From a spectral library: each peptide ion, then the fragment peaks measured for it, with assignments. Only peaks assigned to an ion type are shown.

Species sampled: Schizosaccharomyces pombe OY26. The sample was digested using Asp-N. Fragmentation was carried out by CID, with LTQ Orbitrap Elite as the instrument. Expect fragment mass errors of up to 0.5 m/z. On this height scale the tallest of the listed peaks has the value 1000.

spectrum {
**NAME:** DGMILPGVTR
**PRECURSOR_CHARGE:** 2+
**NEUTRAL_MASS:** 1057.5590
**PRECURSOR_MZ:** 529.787
m/z;Abund;Ion
175.20;43;y1+
258.08;32;y2-H2O+
259.03;117;y2-NH3+
276.10;85;y2+ or a3+
304.06;539;b3+
389.15;119;a4+
399.13;97;b4-H2O+
415.21;49;y4-NH3+
417.14;626;b4+
418.15;96;b4+ iso1
432.17;55;y4+
502.19;97;a5+
642.37;1000;y6+
643.35;270;y6+ iso1
755.46;446;y7+
756.44;136;y7+ iso1
783.31;44;b8+
}
Reliability: 0.99